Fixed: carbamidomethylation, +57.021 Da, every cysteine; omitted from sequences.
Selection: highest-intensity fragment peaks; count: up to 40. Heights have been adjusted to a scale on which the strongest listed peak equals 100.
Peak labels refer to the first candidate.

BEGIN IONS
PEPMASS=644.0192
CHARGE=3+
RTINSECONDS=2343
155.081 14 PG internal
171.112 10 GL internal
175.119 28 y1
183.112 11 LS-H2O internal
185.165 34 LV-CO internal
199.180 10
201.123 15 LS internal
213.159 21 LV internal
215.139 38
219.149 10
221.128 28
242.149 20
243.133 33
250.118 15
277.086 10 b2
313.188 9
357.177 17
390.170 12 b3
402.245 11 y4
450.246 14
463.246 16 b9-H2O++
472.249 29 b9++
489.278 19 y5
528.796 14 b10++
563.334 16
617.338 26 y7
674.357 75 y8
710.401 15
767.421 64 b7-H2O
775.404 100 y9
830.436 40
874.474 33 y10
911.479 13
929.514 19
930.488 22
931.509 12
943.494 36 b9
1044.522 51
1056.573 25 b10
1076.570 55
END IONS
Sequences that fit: {"M[Oxidation]ELKPGLSALVTGGASGIGR": "99%"}
Modifications: oxidation on M1; Error: +0.2 ppm; Explained intensity: 58%; Bond coverage: 10 of 19; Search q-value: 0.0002
Probably co-isolated: LENYGFIQFR, 2+, precursor 643.83. Ions: 243.133 is b2, 357.177 is b3, 450.246 is y3, 563.334 is y4, 710.401 is y5, 930.488 is y7, 1044.522 is y8

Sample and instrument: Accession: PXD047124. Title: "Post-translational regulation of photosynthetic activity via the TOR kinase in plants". Organism of origin: Nicotiana benthamiana. Conditions of this sample: material: leaf; treatment: biotin labelling; time: 30 min; extract: streptavidin enrichment of biotinylated proteins. Protein cleavage by trypsin. Acquisition: HCD on Q Exactive.